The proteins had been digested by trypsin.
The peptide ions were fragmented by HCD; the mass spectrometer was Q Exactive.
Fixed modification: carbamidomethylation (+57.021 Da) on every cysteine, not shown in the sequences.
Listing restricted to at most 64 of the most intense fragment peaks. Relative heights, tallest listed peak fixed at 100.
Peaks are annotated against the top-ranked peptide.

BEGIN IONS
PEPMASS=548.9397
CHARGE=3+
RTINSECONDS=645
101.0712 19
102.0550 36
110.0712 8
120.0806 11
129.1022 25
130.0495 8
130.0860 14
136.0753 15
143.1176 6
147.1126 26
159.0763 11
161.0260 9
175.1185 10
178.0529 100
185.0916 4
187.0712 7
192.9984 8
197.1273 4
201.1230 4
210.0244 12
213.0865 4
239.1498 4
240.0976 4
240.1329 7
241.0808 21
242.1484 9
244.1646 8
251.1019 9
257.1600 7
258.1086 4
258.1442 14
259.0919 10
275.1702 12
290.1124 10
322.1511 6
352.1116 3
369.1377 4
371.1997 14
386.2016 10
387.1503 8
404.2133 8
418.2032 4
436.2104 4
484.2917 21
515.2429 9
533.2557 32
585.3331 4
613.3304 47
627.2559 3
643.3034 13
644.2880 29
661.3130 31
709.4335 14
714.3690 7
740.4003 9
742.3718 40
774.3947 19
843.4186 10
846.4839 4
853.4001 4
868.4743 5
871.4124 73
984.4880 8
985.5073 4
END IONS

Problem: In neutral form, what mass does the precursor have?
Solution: Using (m/z − 1.00728) × 3, the mass is 1643.797 Da.

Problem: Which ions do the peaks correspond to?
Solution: 101.0712 immonium Q; 102.0550 immonium E; 120.0806 b2-NH3 2+; 129.1022 y1-H2O; 130.0860 y1-NH3; 147.1126 y1; 239.1498 b2-NH3; 240.0976 int(QE-H2O); 241.0808 int(EE-H2O); 242.1484 int(LQ); 257.1600 y2-H2O; 258.1086 int(QE); 258.1442 y2-NH3; 259.0919 int(EE); 275.1702 y2; 322.1511 y5-H2O 2+; 369.1377 int(QEE-H2O); 371.1997 b3; 386.2016 y3-H2O; 387.1503 int(QEE); 404.2133 y3; 436.2104 b7 2+; 484.2917 b4; 515.2429 y4-H2O; 533.2557 y4; 585.3331 a5; 613.3304 b5; 643.3034 y5-H2O; 644.2880 y5-NH3; 661.3130 y5; 742.3718 b6; 774.3947 y6; 843.4186 a7; 853.4001 b7-H2O; 871.4124 b7; 984.4880 b8

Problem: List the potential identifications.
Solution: VRDLEEELQEEQK - 99%

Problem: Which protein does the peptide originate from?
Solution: Myosin-2 heavy chain (mhcA, P08799, Dictyostelium discoideum), residues 928 to 940.

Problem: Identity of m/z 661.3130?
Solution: m/z 661.3130 corresponds to y5, i.e. the last 5 residues (QEEQK), charge 1+.

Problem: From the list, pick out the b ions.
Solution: b3, b4, b5, b6, b7 and b8.

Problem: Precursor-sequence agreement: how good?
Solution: Calculated m/z: 548.9407; error: -1.8 ppm.